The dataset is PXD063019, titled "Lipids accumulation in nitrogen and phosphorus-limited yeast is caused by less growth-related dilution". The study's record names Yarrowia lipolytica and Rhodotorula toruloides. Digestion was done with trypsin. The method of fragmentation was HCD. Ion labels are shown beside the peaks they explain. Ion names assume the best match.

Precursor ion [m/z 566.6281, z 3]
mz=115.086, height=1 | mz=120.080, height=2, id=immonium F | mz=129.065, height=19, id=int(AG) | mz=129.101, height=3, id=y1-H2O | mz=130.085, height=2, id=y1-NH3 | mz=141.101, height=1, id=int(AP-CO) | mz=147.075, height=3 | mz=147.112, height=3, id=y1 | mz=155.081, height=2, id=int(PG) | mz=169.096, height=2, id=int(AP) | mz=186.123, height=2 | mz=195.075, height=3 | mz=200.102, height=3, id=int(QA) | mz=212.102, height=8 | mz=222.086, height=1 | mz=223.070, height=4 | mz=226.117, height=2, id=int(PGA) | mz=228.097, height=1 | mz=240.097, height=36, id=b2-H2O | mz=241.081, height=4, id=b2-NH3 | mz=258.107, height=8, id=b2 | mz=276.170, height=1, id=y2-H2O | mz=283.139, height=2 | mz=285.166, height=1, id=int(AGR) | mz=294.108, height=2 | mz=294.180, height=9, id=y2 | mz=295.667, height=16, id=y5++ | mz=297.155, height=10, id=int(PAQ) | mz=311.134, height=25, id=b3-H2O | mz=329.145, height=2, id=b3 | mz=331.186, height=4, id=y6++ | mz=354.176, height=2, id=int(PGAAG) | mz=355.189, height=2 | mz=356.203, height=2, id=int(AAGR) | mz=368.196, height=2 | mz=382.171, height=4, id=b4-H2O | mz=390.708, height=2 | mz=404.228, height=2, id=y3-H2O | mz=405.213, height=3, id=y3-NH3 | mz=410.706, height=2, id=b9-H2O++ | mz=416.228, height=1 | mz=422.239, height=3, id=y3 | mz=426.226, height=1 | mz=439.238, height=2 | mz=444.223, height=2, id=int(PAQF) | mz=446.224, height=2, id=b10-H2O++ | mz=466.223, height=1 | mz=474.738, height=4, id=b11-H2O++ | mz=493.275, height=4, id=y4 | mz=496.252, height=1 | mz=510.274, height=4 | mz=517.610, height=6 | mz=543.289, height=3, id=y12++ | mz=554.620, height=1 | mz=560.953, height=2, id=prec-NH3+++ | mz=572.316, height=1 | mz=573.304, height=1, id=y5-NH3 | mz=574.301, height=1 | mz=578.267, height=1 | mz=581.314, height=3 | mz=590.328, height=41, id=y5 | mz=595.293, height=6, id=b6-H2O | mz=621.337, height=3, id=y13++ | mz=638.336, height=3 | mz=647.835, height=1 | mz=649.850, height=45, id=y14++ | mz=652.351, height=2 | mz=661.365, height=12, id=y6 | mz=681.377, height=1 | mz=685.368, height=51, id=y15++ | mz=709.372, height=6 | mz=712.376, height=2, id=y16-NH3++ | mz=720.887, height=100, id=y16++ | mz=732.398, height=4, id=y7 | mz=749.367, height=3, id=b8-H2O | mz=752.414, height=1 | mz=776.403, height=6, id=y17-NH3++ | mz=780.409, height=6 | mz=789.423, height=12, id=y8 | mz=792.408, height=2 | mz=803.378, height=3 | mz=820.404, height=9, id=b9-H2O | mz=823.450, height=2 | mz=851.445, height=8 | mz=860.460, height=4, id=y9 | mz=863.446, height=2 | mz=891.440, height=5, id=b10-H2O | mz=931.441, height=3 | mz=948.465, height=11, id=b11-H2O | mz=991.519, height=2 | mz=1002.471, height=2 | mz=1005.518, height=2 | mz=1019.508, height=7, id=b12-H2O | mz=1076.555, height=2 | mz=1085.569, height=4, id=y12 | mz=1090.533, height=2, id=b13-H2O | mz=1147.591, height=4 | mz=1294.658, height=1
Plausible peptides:
1. EQAAGRPGAAGAAPAQFK | 99%
Calculated mass: 1696.8645 Da; Precursor mass error: -1.2 ppm; Intensity explained: 82%; Backbone bonds with an ion: 14 of 17; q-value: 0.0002; Neutral mass: 1696.862 Da